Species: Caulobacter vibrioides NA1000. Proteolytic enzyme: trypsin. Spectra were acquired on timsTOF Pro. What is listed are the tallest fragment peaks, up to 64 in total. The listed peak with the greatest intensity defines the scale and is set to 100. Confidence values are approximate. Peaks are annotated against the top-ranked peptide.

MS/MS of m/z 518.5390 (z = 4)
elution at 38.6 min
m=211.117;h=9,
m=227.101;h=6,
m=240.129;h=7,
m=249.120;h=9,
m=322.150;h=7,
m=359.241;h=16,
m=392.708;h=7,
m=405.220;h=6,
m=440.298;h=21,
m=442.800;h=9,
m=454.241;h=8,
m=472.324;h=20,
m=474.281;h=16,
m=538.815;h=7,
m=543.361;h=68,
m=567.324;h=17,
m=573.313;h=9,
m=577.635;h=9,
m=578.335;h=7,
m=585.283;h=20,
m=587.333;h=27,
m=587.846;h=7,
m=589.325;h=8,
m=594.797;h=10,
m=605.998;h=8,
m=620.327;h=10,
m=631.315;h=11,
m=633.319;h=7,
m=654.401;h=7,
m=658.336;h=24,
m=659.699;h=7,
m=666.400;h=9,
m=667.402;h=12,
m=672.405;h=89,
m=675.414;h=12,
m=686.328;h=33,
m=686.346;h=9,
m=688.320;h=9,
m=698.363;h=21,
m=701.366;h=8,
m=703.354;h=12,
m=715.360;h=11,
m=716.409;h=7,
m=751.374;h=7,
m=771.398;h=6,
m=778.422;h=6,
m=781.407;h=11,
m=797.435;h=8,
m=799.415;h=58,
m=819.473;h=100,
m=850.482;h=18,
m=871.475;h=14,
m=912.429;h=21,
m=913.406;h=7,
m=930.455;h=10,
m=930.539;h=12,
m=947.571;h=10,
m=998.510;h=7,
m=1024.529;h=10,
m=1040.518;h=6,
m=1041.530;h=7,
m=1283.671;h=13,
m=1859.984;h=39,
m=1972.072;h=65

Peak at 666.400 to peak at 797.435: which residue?
The difference is 131.035, which corresponds to methionine (M), residue mass 131.040.

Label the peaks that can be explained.
227.10  int(PE)
359.24  y3
440.30  b4
454.24  int(ARPE)
472.32  y4
538.82  y9++
543.36  y5
578.34  y10-H2O++
587.33  y10++
620.33  y16+++
654.40  y6-H2O
666.40  b6
672.41  y6
797.44  b7
819.47  y7
930.54  y8-NH3
947.57  y8
1972.07  y17

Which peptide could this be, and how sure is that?
- VLARPEMTPEKFEAILAR (prob. 99%)

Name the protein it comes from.
Dephospho-CoA kinase (coaE, P58100), residues 141 to 158.

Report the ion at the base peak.
You are looking at y7 at m/z 819.473, which corresponds to the last 7 residues (FEAILAR), charge 1+.

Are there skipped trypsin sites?
The sequence shows 1: after K11.

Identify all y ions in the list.
y3, y4, y5, y6, y7, y8, y9, y10, y16 and y17.